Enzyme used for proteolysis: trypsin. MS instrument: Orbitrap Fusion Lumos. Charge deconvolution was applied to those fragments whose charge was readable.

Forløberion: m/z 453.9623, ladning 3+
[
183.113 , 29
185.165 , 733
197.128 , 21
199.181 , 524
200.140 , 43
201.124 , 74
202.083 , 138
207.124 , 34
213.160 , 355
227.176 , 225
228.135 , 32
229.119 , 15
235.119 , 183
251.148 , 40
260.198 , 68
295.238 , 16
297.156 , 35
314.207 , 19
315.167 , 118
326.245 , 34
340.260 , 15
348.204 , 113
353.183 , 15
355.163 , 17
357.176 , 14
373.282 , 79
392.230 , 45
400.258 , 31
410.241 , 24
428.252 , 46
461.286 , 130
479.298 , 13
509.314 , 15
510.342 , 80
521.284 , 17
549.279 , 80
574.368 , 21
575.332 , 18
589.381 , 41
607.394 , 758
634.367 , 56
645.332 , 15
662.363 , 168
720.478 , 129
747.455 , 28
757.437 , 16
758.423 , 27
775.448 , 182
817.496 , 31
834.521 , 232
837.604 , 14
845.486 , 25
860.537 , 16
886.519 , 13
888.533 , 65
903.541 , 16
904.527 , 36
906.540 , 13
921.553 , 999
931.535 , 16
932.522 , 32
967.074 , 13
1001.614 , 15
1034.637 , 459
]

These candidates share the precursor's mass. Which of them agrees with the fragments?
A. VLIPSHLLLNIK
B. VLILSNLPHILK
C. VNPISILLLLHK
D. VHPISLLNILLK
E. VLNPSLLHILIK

VLILSNLPHILK, candidate B.

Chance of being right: 99%
Matched peaks: int(LS-H2O) (183.113) | a2 (185.165) | int(LI-CO) (199.181) | int(NL-CO) (200.140) | int(LS) (201.124) | int(SN) (202.083) | int(PH-CO) (207.124) | b2 (213.160) | int(LI) (227.176) | int(NL) (228.135) | int(PH) (235.119) | int(HI) (251.148) | y2 (260.198) | int(LSN-H2O) (297.156) | int(ILS) (314.207) | int(LSN) (315.167) | b3 (326.245) | int(LIL) (340.260) | int(LPH) (348.204) | y3 (373.282) | int(ILSN) (428.252) | y8^2 (461.286) | y9-NH3^2 (509.314) | y4 (510.342) | y10^2 (574.368) | y5 (607.394) | y6 (720.478) | y7-NH3 (817.496) | y7 (834.521) | y8-H2O (903.541) | y8-NH3 (904.527) | y8 (921.553) | y9 (1034.637)